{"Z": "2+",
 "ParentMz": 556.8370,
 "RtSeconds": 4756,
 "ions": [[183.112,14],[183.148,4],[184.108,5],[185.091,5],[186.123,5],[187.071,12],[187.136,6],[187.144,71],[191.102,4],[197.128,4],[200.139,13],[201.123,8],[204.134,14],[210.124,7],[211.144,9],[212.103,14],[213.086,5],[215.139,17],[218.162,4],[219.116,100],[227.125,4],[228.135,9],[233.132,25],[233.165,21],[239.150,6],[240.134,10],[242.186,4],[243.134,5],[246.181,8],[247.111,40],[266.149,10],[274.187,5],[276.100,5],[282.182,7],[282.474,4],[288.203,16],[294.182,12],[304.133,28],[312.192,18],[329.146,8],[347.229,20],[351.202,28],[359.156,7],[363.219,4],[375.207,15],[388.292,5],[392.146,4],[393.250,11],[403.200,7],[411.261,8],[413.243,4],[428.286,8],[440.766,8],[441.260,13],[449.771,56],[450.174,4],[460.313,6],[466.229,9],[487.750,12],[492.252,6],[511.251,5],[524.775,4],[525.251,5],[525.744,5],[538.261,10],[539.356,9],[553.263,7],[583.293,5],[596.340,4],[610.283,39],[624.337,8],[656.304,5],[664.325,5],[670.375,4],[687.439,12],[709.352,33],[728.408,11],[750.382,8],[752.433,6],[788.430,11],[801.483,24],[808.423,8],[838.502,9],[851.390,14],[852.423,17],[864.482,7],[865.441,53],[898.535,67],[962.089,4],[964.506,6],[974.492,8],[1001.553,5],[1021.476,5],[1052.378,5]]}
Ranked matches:
1) TLPNGLELKK | 0.99
PTMs: none
Chemical formula: C50H89N13O15
Monoisotopic mass: 1111.6601 Da
Error: -0.6 ppm
Bonds covered: 5 of 9
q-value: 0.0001
From protein: Gamma-glutamyl phosphate reductase (proA, Q8KCE9)
Protein positions: 100-109
Precursor neutral mass: 1111.659 Da
Fragment annotation: 187.144 a(2) | 898.535 y(8) | 449.771 y(8) 2+ | 801.483 y(7) | 312.192 b(3) | 215.139 b(2) | 441.260 y(8)-NH3 2+ | 687.439 y(6) | 294.182 b(3)-H2O | 466.229 b(5)-NH3 | 440.766 y(8)-H2O 2+ | 624.337 PNGLEL internal | 388.292 y(3) | 511.251 PNGLE internal | 413.243 GLEL internal | 197.128 b(2)-H2O | 596.340 b(6)
Probable co-eluting peptide: M(ox)VGVVGSDFGK/2 at m/z 556.28, with 204.134 y(2) | 247.111 b(2) | 304.133 b(3) | 351.202 y(3) | 403.200 b(4) | 553.263 y(5) | 610.283 y(6) | 709.352 y(7) | 808.423 y(8) | 865.441 y(9) | 964.506 y(10)

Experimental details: Sampled organism(s): Chlorobaculum tepidum TLS. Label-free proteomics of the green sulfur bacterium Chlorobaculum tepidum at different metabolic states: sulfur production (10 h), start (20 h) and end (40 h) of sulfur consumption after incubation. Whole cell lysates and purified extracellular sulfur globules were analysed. Sample conditions: material: whole cell lysate; time: 20 hours post incubation. Digestion: trypsin. Fragmentation by HCD.